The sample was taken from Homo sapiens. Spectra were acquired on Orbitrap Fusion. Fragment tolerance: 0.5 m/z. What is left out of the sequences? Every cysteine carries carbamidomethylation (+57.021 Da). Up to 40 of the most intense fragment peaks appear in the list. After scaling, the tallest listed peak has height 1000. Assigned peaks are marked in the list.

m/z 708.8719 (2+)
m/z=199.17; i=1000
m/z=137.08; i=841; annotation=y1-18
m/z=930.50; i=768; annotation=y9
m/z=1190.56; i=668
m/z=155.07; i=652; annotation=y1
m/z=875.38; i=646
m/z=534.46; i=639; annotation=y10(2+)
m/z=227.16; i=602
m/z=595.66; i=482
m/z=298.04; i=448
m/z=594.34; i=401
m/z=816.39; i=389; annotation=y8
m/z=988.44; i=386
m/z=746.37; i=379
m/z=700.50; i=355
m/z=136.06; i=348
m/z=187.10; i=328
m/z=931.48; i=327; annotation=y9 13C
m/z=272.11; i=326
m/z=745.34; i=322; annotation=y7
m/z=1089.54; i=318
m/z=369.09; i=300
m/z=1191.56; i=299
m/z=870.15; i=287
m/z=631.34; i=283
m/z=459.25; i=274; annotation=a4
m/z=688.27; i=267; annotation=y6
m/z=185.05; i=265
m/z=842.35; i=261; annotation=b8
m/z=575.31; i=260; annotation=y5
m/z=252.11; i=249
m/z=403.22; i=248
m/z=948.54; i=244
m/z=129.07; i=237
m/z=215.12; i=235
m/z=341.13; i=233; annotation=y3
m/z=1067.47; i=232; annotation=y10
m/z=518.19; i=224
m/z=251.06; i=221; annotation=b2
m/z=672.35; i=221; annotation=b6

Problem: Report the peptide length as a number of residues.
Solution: Length: 13 residues.

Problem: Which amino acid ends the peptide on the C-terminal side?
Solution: Lysine, K.

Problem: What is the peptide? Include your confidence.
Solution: YSVHNAGISFSVK[Label:13C(6)15N(2)] 99%

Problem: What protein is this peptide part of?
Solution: DNA mismatch repair protein Mlh1 (MLH1, P40692), residues 183 to 195.